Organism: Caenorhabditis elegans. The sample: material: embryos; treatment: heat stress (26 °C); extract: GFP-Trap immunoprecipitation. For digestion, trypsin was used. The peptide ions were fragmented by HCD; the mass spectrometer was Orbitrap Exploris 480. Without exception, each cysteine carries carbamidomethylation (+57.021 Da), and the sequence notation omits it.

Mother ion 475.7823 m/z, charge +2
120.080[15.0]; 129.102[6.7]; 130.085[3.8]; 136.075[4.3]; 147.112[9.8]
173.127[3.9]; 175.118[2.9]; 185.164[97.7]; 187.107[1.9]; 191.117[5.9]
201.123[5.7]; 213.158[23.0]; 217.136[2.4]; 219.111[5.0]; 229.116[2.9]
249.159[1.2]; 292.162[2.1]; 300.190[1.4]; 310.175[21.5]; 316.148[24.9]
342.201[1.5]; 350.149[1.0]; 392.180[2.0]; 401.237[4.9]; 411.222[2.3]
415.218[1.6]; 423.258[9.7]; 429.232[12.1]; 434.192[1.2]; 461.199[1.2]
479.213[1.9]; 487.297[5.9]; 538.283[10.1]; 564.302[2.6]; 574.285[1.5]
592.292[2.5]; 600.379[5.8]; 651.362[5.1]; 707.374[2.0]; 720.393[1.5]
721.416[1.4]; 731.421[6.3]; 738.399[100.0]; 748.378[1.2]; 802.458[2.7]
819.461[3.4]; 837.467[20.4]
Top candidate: LVSLDLYK - high, 99%
Formula: C45H75N9O13
Calculated mass: 949.5484 Da
Intensity explained: 83%
Backbone bonds with an ion: 7 of 7
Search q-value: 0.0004
Measured neutral mass: 949.550 Da
Stretches of unproven order: none
Annotation:
y1-H2O: 129.10
y1-NH3: 130.09
immonium Y: 136.08
y1: 147.11
internal SL-CO: 173.13
a2: 185.16
internal VS: 187.11
internal SL: 201.12
b2: 213.16
internal LD: 229.12
y2-H2O: 292.16
b3: 300.19
y2: 310.18
internal SLD: 316.15
internal LDL: 342.20
internal DLY: 392.18
internal VSLD: 415.22
y3: 423.26
internal SLDL: 429.23
y4: 538.28
y5: 651.36
y6-H2O: 720.39
y6: 738.40
y7-H2O: 819.46
y7: 837.47